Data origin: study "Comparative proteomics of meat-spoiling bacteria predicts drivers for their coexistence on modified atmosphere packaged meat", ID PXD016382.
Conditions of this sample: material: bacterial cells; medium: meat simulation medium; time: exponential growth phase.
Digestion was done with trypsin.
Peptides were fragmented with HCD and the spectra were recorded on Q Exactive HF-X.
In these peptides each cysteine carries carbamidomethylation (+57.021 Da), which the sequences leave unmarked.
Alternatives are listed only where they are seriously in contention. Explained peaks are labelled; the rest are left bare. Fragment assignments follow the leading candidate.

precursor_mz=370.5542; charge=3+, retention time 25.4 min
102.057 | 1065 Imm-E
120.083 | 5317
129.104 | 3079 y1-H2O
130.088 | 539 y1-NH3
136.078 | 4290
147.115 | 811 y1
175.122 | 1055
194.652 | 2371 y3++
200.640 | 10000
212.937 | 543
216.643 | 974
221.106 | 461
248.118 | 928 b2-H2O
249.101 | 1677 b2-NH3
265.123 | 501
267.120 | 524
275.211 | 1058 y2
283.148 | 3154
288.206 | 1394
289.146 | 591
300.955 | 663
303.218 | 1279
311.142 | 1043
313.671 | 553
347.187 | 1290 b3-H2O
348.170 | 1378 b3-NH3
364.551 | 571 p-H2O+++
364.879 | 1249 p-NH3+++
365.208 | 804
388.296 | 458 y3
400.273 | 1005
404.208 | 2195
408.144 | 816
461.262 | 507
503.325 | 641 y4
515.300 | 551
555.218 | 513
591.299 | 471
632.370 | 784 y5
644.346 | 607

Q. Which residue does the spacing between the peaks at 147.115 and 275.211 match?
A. The residue mass of lysine (K) is 128.095, which matches the gap of 128.096.

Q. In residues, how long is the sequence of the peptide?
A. Length: 9 residues.

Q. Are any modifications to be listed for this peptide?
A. No, nothing to report.

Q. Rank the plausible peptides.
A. {"QHVIEDIKK": 0.99}